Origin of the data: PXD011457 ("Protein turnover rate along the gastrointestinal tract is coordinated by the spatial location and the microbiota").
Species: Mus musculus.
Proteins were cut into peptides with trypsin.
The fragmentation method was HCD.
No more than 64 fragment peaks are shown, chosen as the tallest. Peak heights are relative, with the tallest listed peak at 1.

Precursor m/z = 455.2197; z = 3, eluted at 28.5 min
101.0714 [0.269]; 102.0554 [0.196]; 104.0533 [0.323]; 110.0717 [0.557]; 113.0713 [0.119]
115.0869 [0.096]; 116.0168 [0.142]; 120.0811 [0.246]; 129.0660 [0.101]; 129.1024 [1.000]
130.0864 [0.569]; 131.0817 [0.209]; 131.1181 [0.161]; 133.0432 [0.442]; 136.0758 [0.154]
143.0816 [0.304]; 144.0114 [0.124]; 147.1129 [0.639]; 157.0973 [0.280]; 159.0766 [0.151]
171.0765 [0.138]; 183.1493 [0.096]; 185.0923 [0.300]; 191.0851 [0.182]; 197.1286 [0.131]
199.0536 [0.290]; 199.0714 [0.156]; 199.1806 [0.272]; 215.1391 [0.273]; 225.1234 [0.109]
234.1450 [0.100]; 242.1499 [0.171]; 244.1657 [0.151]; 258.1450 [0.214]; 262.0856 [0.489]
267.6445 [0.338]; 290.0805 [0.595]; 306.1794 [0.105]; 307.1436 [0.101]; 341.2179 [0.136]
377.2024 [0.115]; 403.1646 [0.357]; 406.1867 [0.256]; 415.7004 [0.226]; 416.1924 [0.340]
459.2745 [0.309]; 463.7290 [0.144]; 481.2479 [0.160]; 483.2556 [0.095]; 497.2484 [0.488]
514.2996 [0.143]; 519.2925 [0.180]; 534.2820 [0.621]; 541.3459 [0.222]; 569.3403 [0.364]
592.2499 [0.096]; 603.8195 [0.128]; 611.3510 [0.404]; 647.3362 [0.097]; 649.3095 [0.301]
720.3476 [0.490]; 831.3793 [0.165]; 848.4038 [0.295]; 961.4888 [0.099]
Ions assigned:
ion	m/z
immonium Q	101.0714
immonium E	102.0554
y1-H2O	129.1024
y1-NH3	130.0864
a1	133.0432
y1	147.1129
a2	262.0856
y4++	267.6445
b2	290.0805
y2	307.1436
b3	403.1646
y7-H2O++	415.7004
y7-NH3++	416.1924
y8++	481.2479
y4	534.2820
y5	649.3095
y6	720.3476
y7-NH3	831.3793
y7	848.4038
y8	961.4888
Candidates, best first: {"C[Carbamidomethyl]EILQADARC[Carbamidomethyl]K": "99%"}
Formula: C54H94N18O19S2
Explained intensity: 47%
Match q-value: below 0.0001
Protein: Kelch-like ECH-associated protein 1 (Keap1, Q9Z2X8)
Neutral mass: 1362.637 Da
Residues whose order the peaks leave open: C1-E2, A8-R9